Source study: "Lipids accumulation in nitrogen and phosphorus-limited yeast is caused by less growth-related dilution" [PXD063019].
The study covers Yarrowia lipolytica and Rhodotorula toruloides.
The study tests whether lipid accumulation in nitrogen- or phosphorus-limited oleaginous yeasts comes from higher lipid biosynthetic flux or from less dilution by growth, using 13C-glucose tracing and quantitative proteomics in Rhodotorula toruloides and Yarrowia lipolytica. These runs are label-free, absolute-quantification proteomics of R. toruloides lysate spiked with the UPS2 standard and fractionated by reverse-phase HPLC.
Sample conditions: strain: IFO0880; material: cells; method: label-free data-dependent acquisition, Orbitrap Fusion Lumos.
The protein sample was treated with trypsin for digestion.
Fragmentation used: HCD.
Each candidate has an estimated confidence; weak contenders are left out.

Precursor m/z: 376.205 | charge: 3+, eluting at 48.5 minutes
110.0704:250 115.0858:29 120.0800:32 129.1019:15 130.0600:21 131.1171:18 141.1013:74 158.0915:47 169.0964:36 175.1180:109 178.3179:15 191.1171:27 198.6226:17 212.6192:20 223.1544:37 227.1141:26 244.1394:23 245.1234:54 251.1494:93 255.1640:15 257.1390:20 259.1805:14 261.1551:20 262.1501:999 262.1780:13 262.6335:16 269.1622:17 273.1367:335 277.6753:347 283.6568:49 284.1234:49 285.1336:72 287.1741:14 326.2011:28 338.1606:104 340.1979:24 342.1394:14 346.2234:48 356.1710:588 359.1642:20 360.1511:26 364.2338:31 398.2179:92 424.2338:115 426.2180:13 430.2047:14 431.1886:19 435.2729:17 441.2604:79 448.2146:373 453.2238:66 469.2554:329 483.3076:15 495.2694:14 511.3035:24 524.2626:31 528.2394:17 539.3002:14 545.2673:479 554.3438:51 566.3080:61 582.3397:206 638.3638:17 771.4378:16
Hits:
1) AFHLLPADSR [very strong, 99%]
PTMs: none; Chemical formula: C51H79N15O14; Monoisotopic mass: 1125.5931 Da; Cleavages seen: 6 of 9; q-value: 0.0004
Fragment assignments: 110.0704 H immonium, 120.0800 F immonium, 141.1013 PA-CO internal, 158.0915 y1-NH3, 169.0964 PA internal, 175.1180 y1, 191.1171 a2, 223.1544 HL-CO internal, 244.1394 y2-H2O, 245.1234 y2-NH3, 251.1494 HL internal, 257.1390 FH-CO internal, 262.1501 y2, 273.1367 y5++, 284.1234 PAD internal, 285.1336 FH internal, 338.1606 b3-H2O, 340.1979 b6++, 356.1710 b3, 359.1642 y3-H2O, 360.1511 y3-NH3, 364.2338 HLL internal, 398.2179 FHL internal, 430.2047 y4-H2O, 431.1886 y4-NH3, 441.2604 a4, 448.2146 y4, 469.2554 b4, 511.3035 FHLL internal, 528.2394 y5-NH3, 545.2673 y5, 554.3438 a5, 582.3397 b5, 771.4378 y7